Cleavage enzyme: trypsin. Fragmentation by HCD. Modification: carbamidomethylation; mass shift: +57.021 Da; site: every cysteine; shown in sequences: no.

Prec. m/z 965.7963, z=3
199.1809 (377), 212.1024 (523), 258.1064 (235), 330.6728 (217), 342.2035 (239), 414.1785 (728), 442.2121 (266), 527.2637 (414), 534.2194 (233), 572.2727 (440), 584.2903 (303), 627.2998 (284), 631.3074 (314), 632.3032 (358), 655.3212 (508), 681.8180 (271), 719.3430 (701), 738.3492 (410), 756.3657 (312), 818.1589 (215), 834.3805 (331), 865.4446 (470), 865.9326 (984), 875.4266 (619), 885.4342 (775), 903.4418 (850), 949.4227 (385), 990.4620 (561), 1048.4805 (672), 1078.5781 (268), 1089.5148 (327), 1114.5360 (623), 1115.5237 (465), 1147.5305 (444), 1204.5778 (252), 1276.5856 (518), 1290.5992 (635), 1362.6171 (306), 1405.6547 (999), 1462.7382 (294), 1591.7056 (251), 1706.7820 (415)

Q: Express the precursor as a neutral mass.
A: Take the m/z, subtract 1.00728, multiply what remains by 3, and you get 2894.367 Da.

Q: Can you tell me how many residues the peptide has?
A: Its length is 26 residues.

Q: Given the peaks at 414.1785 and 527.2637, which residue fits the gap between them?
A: The gap amounts to 113.0852; the matching residue is leucine or isoleucine (L/I) at residue mass 113.0841.

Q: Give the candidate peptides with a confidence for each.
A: (ac)-AYHLGATFPNFTATASNVDGVFDFYK [99%]

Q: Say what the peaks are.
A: 572.2727: y4, 719.3430: y5, 875.4266: y7, 990.4620: y8, 1089.5148: y9, 1290.5992: y11, 414.1785: b3, 527.2637: b4, 584.2903: b5, 655.3212: b6, 756.3657: b7, 903.4418: b8, 1114.5360: b10, 631.3074: b11(2+), 681.8180: b12(2+), 1147.5305: y21-H2O(2+), 738.3492: b7-H2O, 885.4342: b8-H2O, 212.1024: internal-PN, 632.3032: internal-PNFTAT